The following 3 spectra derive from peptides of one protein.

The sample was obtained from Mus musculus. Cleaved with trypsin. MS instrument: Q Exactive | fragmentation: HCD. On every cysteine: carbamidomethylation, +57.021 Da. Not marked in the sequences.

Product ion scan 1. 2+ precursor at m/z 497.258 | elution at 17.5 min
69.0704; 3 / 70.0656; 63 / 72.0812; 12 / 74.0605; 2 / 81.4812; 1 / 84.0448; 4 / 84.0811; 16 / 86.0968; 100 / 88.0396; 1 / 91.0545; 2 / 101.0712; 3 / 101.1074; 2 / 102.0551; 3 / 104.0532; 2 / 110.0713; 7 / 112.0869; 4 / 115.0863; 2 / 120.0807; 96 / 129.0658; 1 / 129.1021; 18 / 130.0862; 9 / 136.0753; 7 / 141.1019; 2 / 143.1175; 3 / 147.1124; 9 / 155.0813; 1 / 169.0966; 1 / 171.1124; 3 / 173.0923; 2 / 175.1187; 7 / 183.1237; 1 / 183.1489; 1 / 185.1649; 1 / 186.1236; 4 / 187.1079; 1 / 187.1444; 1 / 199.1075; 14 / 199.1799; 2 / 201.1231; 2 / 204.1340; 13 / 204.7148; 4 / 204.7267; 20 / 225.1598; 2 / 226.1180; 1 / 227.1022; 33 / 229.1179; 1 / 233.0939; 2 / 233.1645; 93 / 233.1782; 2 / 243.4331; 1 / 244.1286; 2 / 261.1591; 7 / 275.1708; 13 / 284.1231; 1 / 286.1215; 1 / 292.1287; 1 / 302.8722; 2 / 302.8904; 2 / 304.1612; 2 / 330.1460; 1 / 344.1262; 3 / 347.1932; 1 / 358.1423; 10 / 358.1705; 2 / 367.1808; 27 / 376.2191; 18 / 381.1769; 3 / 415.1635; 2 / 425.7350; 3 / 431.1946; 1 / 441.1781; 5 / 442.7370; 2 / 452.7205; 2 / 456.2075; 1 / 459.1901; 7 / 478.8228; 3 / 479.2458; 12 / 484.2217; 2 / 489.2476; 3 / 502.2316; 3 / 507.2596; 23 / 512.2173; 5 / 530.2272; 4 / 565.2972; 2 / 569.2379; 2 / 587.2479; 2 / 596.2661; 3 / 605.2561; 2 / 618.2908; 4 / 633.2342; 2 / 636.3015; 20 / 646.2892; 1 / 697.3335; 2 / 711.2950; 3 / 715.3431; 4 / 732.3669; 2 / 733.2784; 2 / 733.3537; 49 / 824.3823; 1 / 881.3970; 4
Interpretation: FIPQ[+0.9840]MTAGK [99%]
Assigned peaks: y1 at 147.1124, y2 at 204.1340, y3 at 275.1708, y4 at 376.2191, y5 at 507.2596, y6 at 636.3015, y7 at 733.3537, y7++ at 367.1808, b2 at 261.1591, b5 at 618.2908, y1-H2O at 129.1021, y1-NH3 at 130.0862, y2-H2O at 186.1236, y2-NH3 at 187.1079, y5-H2O at 489.2476, y7-H2O at 715.3431, a2 at 233.1645, internal-AG-CO at 101.0712, internal-AG at 129.0658, internal-TA-H2O at 155.0813, internal-TA at 173.0923, internal-PQ[+0.9840]-CO at 199.1075, internal-PQ[+0.9840] at 227.1022, internal-MT at 233.0939, internal-PQ[+0.9840]M at 358.1423, internal-PQ[+0.9840]MT at 459.1901, internal-PQ[+0.9840]MTA at 530.2272, internal-PQ[+0.9840]MTAG at 587.2479, imm. P at 70.0656, imm. T at 74.0605, imm. K-NH3 at 84.0811, imm. L/I at 86.0968, imm. K at 101.1074, imm. M at 104.0532, imm. F at 120.0807

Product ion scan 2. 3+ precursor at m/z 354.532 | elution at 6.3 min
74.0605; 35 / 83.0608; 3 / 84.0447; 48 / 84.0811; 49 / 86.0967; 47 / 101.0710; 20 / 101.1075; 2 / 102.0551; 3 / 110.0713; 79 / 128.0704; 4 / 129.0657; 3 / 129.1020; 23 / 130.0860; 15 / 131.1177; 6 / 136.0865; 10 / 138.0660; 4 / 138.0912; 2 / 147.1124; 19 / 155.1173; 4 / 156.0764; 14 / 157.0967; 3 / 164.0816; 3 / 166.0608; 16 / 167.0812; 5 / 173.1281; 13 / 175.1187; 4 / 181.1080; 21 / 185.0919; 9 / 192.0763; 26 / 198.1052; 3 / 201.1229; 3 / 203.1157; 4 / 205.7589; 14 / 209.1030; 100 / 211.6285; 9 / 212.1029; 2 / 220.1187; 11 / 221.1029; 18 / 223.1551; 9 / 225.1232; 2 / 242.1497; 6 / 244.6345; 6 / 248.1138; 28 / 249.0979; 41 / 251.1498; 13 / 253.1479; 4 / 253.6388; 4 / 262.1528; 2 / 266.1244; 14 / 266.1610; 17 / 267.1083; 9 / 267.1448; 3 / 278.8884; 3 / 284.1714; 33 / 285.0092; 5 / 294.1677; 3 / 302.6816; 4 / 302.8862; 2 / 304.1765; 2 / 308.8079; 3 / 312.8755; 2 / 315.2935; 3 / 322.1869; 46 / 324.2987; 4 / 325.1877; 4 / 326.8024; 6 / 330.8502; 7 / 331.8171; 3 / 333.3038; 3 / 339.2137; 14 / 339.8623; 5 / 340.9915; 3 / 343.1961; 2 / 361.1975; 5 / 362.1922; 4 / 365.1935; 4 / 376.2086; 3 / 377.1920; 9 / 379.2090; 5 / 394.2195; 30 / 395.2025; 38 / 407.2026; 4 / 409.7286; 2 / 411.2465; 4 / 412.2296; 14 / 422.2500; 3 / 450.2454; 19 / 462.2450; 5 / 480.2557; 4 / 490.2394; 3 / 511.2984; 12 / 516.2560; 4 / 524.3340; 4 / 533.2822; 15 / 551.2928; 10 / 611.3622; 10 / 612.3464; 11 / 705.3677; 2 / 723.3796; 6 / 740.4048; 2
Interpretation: AHIQTVQHK [99%]
Assigned peaks: y1 at 147.1124, y1++ at 74.0605, y2 at 284.1714, y3 at 412.2296, y4 at 511.2984, y5 at 612.3464, y6 at 740.4048, b2 at 209.1030, b3 at 322.1869, b4 at 450.2454, b5 at 551.2928, y1-H2O at 129.1020, y1-NH3 at 130.0860, y2-H2O at 266.1610, y2-NH3 at 267.1448, y3-H2O at 394.2195, y3-NH3 at 395.2025, y3-NH3++ at 198.1052, y6-NH3 at 723.3796, y6-NH3++ at 362.1922, b3-H2O at 304.1765, b5-H2O at 533.2822, a2 at 181.1080, a4 at 422.2500, internal-TV-CO at 173.1281, internal-TV at 201.1229, internal-HI-CO at 223.1551, internal-IQ at 242.1497, internal-HI at 251.1498, internal-QH at 266.1244, internal-IQT-H2O at 325.1877, internal-IQT at 343.1961, internal-VQH at 365.1935, internal-HIQ at 379.2090, internal-HIQT at 480.2557, imm. Q-NH3 at 84.0447, imm. K-NH3 at 84.0811, imm. L/I at 86.0967, imm. Q at 101.0710, imm. K at 101.1075, imm. H at 110.0713

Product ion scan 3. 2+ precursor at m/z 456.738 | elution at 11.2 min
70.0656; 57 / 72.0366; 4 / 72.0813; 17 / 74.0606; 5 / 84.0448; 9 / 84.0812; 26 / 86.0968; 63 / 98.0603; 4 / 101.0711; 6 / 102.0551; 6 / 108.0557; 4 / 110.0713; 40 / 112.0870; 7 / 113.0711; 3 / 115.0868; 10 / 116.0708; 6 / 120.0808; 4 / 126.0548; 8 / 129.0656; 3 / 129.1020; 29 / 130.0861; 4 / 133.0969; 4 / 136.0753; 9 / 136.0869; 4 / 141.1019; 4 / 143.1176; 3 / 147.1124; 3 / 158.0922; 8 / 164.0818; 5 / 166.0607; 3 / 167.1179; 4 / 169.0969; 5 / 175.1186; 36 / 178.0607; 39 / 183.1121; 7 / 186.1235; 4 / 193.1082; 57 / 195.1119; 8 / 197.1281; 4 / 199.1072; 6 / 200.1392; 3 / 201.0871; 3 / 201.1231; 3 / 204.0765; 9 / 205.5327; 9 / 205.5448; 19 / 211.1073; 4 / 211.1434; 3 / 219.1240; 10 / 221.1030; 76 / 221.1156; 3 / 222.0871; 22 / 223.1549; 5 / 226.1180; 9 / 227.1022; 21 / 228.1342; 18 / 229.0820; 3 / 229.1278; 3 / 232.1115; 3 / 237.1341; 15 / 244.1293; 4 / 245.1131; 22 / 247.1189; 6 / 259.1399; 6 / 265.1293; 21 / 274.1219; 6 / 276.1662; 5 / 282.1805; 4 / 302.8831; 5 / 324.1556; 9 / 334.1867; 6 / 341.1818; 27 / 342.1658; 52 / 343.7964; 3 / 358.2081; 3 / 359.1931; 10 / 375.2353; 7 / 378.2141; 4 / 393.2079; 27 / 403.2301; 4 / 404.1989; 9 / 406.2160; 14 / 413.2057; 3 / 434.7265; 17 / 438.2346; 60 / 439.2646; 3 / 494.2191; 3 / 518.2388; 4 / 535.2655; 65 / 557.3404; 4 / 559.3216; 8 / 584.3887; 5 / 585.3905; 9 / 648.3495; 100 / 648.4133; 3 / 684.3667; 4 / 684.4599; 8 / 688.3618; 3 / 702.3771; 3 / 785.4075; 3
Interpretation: [+26.0157]-THICVTR [90%]
Assigned peaks: y1 at 175.1186, y2 at 276.1662, y3 at 375.2353, y4 at 535.2655, y5 at 648.3495, y6 at 785.4075, y6++ at 393.2079, b2 at 265.1293, b3 at 378.2141, y1-NH3 at 158.0922, y2-NH3 at 259.1399, y3-NH3 at 358.2081, y4-NH3 at 518.2388, b2-H2O at 247.1189, a2 at 237.1341, imm. V at 72.0813, imm. T at 74.0606, imm. L/I at 86.0968, imm. H at 110.0713, imm. R-NH3 at 112.0870

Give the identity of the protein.
Long-chain specific acyl-CoA dehydrogenase, mitochondrial (Acadl, P51174).

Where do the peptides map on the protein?
FIPQMTAGK (157-165), AHIQTVQHK (325-333), THICVTR (339-345).

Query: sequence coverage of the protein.
6% of the sequence (25 out of 430 residues).